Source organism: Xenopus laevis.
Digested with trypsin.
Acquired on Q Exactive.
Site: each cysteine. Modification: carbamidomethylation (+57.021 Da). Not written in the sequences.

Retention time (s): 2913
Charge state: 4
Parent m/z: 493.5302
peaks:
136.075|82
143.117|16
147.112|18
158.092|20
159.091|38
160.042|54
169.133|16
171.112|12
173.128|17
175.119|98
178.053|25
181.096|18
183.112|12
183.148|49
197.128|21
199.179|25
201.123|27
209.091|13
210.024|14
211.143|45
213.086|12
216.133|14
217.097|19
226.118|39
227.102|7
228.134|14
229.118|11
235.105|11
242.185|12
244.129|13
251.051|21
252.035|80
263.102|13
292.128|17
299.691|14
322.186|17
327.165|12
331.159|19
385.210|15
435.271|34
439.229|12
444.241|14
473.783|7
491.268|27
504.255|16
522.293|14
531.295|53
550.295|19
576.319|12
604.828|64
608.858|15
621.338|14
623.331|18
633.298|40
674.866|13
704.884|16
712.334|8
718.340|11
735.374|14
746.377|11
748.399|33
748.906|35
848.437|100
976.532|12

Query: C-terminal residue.
Arginine, R.

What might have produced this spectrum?
SKDIVEPLLKPQWYVR - very strong

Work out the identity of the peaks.
m/z 175.119: y1
m/z 623.331: y4
m/z 848.437: y6
m/z 976.532: y7
m/z 216.133: b2
m/z 331.159: b3
m/z 444.241: b4
m/z 385.210: b7 2+
m/z 158.092: y1-NH3
m/z 136.075: Imm-Y
m/z 159.091: Imm-W

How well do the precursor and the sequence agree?
Using the theoretical m/z of 493.5320, one obtains an error of -3.7 ppm.